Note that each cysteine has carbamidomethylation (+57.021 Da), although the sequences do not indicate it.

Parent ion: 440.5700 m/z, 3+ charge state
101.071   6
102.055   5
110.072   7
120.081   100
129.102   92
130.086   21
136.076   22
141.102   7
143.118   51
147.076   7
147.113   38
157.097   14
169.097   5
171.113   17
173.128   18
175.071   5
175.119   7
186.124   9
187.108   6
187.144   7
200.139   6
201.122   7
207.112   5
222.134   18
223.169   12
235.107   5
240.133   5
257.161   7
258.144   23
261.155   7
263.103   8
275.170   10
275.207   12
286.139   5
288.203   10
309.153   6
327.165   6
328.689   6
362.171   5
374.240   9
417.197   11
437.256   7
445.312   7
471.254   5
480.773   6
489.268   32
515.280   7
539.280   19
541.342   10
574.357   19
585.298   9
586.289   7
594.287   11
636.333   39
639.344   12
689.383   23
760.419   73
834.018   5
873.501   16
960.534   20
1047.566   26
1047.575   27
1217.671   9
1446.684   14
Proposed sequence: GKDGINVFDVQK, very high, 99%
Modifications: none
Chemical formula: C58H94N16O19
Mass error: +0.0 ppm
Bond coverage: 8 of 11
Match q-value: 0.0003
Protein's organism: Flavobacterium johnsoniae
Order not fixed by the main ion series: G1-K2, D3-I5
Annotated peaks: {"imm F": 120.08, "y1-H2O": 129.10, "y5": 636.33, "y1": 147.11, "y4": 489.27, "y2-NH3": 258.14, "y1-NH3": 130.09, "y2": 275.17, "b2": 186.12, "b6": 585.30, "y3": 374.24, "y2-H2O": 257.16, "imm Q": 101.07, "b5": 471.25, "internal-DGI": 286.14, "internal-VFD": 362.17, "b2-NH3": 169.10}

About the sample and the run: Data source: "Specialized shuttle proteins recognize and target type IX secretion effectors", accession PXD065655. The sample comes from Flavobacterium johnsoniae. Recorded for this sample: strain: CJ1827 (streptomycin-resistant derivative of ATCC 17061); material: cell lysate; medium: Casitone Yeast Extract (CYE); extract: anti-GFP co-immunoprecipitation after DSSO cross-linking. Peptides were generated by digestion with trypsin. Acquired on Q Exactive Plus. Fragments with a clear isotope pattern were recalculated as singly charged ions.